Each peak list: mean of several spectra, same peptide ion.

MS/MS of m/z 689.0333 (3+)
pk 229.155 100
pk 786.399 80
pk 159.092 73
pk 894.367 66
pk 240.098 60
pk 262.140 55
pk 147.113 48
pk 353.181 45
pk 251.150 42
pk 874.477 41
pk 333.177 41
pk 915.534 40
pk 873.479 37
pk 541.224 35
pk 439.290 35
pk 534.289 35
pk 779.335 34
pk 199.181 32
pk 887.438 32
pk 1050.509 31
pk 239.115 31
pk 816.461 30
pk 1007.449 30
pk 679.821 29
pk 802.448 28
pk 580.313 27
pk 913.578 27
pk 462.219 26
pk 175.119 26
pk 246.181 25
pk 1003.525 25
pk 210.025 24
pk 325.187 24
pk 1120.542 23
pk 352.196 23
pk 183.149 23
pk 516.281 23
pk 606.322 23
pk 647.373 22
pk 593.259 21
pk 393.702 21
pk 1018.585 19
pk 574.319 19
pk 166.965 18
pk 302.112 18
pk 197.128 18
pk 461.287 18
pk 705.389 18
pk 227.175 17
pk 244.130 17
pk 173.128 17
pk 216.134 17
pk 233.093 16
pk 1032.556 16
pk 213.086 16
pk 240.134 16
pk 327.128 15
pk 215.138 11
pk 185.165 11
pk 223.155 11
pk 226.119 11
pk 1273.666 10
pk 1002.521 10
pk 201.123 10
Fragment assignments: y1+ +K (147.11); y2+ +V (246.18); y5+ +NVD (574.32); y7+ +PD (786.40); y7++ (393.70); y8+ +T (887.44); y9+ +Y (1050.51); y2-NH3+ (229.16)
Matches: {"YN[Deamidated]SKLPIVVYTPDNVDVK": "strong, 90%"}
Molecular formula: C95H149N21O30
Theoretical neutral mass: 2064.0779 Da
Share of listed intensity explained: 19%
Backbone bonds with an ion: 6 of 17
Taxon: Escherichia coli
Order not shown by the fragments: Y1-V9, P12-D13, N14-D16

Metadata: The sample was obtained from Escherichia coli. Ion dissociation was performed by HCD.